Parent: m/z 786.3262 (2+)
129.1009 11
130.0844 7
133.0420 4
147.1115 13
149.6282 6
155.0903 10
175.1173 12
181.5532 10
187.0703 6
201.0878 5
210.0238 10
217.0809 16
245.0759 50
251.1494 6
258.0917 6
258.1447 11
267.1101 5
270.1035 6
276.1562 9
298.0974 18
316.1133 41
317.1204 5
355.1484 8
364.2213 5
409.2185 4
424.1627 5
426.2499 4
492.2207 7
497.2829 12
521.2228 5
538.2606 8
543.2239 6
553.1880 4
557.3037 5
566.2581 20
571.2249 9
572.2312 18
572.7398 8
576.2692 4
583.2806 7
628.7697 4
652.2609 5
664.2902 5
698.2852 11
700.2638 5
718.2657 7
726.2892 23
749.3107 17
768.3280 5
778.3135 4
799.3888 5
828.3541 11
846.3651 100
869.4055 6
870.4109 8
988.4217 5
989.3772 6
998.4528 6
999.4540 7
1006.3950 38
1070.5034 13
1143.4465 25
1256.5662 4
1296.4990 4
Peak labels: 129.1009: y_1-H2O, 130.0844: y_1-NH3, 133.0420: imm(C(cam)), 147.1115: y_1, 201.0878: int. EA, 217.0809: a_2, 245.0759: b_2, 251.1494: int. IH, 258.0917: int. C[Carbamidomethyl]P, 258.1447: y_2-H2O, 270.1035: int. HC[Carbamidomethyl]-CO, 276.1562: y_2, 298.0974: int. HC[Carbamidomethyl], 316.1133: b_3, 492.2207: y_4, 538.2606: a_5, 566.2581: b_5, 572.2312: y_9²⁺, 628.7697: y_10²⁺, 652.2609: y_5, 664.2902: y_11²⁺, 700.2638: int. PPC[Carbamidomethyl]SEE, 726.2892: b_6, 749.3107: y_6, 828.3541: y_7-H2O, 846.3651: y_7, 989.3772: y_8-NH3, 1006.3950: y_8, 1143.4465: y_9, 1296.4990: b_11
Interpretation: DEAIHC[Carbamidomethyl]PPC[Carbamidomethyl]SEEK [0.99]
Modifications: carbamidomethylation on C6 and carbamidomethylation on C9
Elemental formula: C63H98N18O25S2
Matched intensity: 69%
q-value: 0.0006
Source protein: Insulin-like growth factor-binding protein 4 (IGFBP4, P22692)
Position in protein: 22-34
Organism: Homo sapiens
Precursor neutral mass: 1570.638 Da
Peptide ends: one end was not made by the enzyme
Order taken from the database: D1-E2, S10-E11

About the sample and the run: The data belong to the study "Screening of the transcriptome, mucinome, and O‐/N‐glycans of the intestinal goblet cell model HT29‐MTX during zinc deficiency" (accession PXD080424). In terms of species, the sample is from Homo sapiens. The proteins had been digested by trypsin. Acquired on Orbitrap Eclipse with HCD.